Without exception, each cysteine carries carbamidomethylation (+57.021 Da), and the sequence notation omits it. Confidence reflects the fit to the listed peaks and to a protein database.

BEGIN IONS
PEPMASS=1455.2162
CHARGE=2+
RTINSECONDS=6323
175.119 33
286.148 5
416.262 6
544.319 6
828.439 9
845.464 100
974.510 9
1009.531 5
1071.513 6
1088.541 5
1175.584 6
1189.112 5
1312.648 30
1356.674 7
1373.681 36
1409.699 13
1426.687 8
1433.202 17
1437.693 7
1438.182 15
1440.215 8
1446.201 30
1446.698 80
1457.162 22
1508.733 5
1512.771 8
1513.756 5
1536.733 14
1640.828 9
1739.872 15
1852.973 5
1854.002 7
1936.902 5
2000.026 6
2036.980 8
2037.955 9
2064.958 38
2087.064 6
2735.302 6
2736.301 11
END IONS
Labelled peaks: 175.119 = y1, 286.148 = y2-NH3, 416.262 = y3, 544.319 = y4, 828.439 = y7-NH3, 845.464 = y7, 974.510 = y8, 1071.513 = y9-NH3, 1088.541 = y9, 1175.584 = y10, 1189.112 = y20²⁺, 1312.648 = y22²⁺, 1356.674 = y12-NH3, 1373.681 = y12, 1426.687 = y24²⁺, 1446.201 = parent-H2O²⁺, 1446.698 = parent-NH3²⁺, 1508.733 = a13, 1512.771 = y13-NH3, 1536.733 = b13, 1640.828 = y14-NH3, 1739.872 = y15-NH3, 1852.973 = y16-NH3, 2000.026 = y17-NH3, 2064.958 = b18, 2087.064 = y18-NH3, 2735.302 = b24, 2736.301 = y23-NH3
Call: GVESCCLSFIVQRPTSNEPGFQLQR
Match probability: 0.90
Modifications: only the fixed ones; Calculated monoisotopic mass: 2908.3960 Da; Precursor mass error: +7.5 ppm; Backbone bonds with an ion: 11 of 24; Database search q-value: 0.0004; Observed mass: 2908.418 Da; Order not fixed by the main ion series: V2-E3, S4-C5, C6-R13, P14-T15, P19-F21, L23-Q24

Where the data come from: Protein cleavage by trypsin. Measurements were performed with Q Exactive as the instrument.